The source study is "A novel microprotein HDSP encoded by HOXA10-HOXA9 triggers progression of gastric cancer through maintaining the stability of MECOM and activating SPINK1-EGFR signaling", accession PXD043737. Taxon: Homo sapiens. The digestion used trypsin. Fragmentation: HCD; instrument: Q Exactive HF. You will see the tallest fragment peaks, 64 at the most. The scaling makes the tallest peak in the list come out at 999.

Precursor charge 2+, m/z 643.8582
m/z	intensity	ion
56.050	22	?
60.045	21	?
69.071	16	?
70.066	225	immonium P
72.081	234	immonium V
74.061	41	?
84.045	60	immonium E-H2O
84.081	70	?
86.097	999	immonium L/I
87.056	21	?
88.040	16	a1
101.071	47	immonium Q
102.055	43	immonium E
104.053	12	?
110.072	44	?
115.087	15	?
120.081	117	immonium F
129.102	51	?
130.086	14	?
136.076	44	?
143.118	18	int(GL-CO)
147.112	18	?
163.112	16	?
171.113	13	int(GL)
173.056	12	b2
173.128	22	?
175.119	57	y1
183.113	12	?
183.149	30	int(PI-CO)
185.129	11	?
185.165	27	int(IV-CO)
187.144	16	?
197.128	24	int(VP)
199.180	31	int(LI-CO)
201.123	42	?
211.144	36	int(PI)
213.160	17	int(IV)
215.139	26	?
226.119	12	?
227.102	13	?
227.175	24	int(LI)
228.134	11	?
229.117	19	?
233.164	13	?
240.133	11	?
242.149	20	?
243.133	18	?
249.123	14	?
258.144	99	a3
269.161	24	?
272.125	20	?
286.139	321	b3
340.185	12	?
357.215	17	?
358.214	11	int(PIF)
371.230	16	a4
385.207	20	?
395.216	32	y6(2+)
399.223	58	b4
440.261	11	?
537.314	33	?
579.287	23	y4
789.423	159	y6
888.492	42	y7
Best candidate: DGLIVPIFQER
Certainty: near certain
Modified residues: none; Matched intensity: 78%; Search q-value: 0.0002; Protein: Tissue alpha-L-fucosidase (FUCA1, P04066); Observed mass: 1285.702 Da; Stretches of unproven order: D1-G2, P6-I7, F8-E10